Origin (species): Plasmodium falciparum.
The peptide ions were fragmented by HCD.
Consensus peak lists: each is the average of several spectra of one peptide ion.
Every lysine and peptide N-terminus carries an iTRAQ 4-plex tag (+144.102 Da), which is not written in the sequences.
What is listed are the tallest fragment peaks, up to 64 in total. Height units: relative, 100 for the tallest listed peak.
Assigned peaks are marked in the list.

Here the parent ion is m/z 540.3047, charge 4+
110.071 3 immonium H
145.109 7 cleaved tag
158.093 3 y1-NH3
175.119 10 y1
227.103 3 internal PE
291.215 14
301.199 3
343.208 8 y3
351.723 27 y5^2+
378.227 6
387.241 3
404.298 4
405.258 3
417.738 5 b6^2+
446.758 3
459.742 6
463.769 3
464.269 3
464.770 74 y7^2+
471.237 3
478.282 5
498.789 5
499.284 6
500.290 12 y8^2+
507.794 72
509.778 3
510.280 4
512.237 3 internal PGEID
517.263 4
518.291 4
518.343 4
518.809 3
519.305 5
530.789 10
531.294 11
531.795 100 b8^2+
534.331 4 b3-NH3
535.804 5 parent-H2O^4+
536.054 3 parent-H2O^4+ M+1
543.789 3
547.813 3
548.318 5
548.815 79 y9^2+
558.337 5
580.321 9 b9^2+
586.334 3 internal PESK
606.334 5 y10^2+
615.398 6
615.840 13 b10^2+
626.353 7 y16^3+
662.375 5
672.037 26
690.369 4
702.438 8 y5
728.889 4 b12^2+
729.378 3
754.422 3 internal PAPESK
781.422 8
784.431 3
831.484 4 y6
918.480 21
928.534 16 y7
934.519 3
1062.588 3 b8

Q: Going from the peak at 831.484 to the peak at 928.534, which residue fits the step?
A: Gap 97.050: proline (P), residue mass 97.053.

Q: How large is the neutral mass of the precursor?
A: 2157.190 Da, from (m/z − 1.00728) × 4.

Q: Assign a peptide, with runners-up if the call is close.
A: HLRPGEIDPAPESKPAR - very strong